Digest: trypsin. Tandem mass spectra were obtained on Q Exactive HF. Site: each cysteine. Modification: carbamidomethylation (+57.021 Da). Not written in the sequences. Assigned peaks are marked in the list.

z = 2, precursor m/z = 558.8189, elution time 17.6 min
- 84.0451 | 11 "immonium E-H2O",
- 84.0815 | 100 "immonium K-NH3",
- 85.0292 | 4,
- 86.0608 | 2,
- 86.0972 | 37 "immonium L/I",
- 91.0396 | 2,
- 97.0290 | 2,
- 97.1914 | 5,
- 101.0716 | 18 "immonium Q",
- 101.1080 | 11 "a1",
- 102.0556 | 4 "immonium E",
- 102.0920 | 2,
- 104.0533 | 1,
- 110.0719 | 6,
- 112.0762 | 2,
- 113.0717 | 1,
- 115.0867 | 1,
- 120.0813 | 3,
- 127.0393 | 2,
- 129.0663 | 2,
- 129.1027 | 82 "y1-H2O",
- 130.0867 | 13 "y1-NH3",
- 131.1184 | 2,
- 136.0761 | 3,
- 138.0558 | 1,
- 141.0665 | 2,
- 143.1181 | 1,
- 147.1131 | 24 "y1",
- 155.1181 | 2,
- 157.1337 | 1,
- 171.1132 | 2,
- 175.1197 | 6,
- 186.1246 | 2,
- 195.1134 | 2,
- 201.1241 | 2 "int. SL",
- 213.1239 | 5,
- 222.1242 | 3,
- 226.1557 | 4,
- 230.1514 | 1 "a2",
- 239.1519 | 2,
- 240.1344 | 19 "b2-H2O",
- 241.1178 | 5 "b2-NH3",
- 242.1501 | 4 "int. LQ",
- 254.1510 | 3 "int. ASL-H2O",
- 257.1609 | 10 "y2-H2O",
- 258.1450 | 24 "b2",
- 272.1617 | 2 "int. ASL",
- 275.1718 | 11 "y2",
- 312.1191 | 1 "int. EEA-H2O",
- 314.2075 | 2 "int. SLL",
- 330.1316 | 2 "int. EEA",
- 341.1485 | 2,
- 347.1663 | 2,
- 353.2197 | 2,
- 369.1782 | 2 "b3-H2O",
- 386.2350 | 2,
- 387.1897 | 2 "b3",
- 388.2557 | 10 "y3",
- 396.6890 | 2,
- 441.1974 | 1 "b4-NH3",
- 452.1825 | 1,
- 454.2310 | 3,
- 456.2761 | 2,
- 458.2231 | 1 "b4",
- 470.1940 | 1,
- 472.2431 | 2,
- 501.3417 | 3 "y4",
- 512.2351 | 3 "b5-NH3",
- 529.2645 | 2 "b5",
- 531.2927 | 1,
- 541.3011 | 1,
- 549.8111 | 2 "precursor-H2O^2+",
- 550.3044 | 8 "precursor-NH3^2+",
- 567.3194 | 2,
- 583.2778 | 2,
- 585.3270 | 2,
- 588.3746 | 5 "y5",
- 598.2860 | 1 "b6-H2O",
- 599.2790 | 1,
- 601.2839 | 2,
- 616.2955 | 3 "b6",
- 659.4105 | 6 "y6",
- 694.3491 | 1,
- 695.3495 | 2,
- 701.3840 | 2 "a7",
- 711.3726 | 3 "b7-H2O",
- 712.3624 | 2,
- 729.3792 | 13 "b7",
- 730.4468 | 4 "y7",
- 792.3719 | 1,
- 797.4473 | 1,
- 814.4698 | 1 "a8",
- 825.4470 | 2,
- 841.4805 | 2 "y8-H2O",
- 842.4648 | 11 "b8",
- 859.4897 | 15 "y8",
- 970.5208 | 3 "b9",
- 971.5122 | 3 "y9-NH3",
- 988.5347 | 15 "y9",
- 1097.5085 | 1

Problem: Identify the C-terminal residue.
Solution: K (lysine).

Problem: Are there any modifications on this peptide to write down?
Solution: No, none to report.

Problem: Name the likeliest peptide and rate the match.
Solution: KEEAASLLQK (0.99)

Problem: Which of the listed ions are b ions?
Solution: b2, b3, b4, b5, b6, b7, b8 and b9.